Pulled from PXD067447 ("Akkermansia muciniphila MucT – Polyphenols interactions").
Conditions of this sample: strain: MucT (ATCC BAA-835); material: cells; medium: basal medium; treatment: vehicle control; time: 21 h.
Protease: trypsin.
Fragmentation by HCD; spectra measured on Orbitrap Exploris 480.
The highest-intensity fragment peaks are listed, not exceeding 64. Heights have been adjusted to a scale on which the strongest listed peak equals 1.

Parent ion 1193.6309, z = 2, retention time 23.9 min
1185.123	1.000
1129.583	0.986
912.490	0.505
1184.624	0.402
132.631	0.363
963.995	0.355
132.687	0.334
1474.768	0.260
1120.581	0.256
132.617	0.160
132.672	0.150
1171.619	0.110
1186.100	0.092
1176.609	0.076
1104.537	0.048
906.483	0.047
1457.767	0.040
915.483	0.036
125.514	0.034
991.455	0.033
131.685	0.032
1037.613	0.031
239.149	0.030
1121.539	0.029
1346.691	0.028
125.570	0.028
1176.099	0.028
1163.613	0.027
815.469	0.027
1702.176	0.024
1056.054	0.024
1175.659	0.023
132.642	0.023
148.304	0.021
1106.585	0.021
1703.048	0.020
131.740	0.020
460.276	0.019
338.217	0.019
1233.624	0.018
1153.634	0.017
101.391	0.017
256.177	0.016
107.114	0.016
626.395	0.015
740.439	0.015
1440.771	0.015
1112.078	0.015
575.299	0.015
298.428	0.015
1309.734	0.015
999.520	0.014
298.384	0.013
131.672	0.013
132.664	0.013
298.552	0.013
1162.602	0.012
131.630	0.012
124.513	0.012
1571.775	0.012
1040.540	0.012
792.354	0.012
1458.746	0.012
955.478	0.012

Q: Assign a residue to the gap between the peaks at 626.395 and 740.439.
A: It works out to 114.044, which fits asparagine (N) (residue mass 114.043).

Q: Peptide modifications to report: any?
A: None.

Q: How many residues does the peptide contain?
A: It contains 22 residues.

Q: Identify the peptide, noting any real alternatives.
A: VRVVTANGDQLGVMNTRDALEK
P(correct): 99%
Alternatives: none in contention

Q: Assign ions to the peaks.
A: parent-NH3++ at 1185.123, b9+ at 912.490, parent-H2O++ at 1184.624, b18++ at 963.995, y13+ at 1474.768, b21++ at 1120.581, y10+ at 1176.609, b17++ at 906.483, y13-NH3+ at 1457.767, b2-NH3+ at 239.149, y12+ at 1346.691, b20++ at 1056.054, y4+ at 460.276, b3-NH3+ at 338.217, y11+ at 1233.624, b11+ at 1153.634, b2+ at 256.177, b6+ at 626.395, b7+ at 740.439, b14+ at 1440.771, b21-NH3++ at 1112.078, y5+ at 575.299, b13+ at 1309.734, b19++ at 999.520, y14-H2O+ at 1571.775, b10+ at 1040.540, b18-NH3++ at 955.478

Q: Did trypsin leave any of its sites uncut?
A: n = 2; after R2 and R17.

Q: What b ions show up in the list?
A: b2, b6, b7, b9, b10, b11, b13, b14, b17, b18, b19, b20 and b21.

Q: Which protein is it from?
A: Translation initiation factor IF-3 (infC, B2UMJ5), residues 32 to 53.